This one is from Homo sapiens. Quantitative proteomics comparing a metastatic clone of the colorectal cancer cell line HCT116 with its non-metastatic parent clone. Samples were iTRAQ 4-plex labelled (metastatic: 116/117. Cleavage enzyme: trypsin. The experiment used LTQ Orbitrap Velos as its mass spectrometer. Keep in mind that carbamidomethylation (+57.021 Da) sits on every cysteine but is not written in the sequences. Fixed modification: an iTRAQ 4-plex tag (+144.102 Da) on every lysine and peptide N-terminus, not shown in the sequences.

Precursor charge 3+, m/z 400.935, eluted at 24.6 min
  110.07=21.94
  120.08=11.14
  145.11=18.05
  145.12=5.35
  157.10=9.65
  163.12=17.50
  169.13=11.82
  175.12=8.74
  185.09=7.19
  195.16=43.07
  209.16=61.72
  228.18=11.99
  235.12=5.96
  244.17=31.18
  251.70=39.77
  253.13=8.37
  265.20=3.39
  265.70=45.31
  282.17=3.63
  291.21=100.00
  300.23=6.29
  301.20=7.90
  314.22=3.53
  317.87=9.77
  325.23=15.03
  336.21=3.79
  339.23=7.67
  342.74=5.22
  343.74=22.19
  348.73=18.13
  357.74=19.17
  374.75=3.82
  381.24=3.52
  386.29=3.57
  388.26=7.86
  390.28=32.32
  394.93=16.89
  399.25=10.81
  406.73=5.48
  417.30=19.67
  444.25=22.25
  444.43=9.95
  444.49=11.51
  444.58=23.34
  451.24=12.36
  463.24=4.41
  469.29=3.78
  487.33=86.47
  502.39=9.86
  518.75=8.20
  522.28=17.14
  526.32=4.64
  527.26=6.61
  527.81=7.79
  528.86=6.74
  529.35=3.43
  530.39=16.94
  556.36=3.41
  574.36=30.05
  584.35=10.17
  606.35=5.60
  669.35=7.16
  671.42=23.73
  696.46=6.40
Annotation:
  291.21 y1
  390.28 y2
  487.33 y3
  244.17 y3²⁺
  574.36 y4
  671.42 y5
  336.21 y5²⁺
  417.30 b1
  209.16 b1²⁺
  530.39 b2
  265.70 b2²⁺
  314.22 b3²⁺
  357.74 b4²⁺
  556.36 y4-H2O
  696.46 b4-H2O
  348.73 b4-H2O²⁺
  502.39 a2
  394.93 parent-H2O³⁺
  157.10 internal PS-CO
  185.09 internal PS
  145.11 tag ion
First choice: KIPSPVK
Probability correct: 90%
PTMs: only the fixed ones
Intensity explained: 55%
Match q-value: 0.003
Taxon: Homo sapiens
Neutral mass: 1199.783 Da